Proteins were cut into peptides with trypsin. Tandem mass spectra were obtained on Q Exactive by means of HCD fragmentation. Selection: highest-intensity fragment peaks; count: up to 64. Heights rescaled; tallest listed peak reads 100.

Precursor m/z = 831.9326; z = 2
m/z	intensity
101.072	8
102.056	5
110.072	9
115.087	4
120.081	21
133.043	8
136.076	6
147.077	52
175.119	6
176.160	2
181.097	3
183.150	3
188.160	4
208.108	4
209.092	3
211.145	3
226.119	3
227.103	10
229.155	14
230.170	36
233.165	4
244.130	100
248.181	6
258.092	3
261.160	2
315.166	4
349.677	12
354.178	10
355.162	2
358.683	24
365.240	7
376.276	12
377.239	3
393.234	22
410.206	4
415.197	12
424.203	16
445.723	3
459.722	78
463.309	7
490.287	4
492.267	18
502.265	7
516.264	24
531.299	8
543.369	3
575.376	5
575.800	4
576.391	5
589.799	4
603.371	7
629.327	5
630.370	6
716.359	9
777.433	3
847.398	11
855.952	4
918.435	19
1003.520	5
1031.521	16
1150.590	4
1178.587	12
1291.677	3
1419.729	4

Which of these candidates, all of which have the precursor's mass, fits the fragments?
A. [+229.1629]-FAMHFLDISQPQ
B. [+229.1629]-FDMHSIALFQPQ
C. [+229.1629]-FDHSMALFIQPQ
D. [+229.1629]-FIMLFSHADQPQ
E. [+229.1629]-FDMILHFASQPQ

Option C: [+229.1629]-FDHSMALFIQPQ.

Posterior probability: 0.99
Identified fragments: 101.072 -> immonium Q, 110.072 -> immonium H, 120.081 -> immonium F, 147.077 -> y1+, 226.119 -> y2-H2O+, 227.103 -> y2-NH3+, 230.170 -> intact tag, 233.165 -> int. LF-CO, 244.130 -> y2+, 261.160 -> int. LF, 354.178 -> y3-H2O+, 355.162 -> y3-NH3+, 377.239 -> b1+, 459.722 -> b6++, 492.267 -> b2+, 516.264 -> b7++, 589.799 -> b8++, 629.327 -> b3+, 716.359 -> b4+, 847.398 -> b5+, 918.435 -> b6+, 1003.520 -> a7+, 1031.521 -> b7+, 1150.590 -> a8+, 1178.587 -> b8+, 1291.677 -> b9+, 1419.729 -> b10+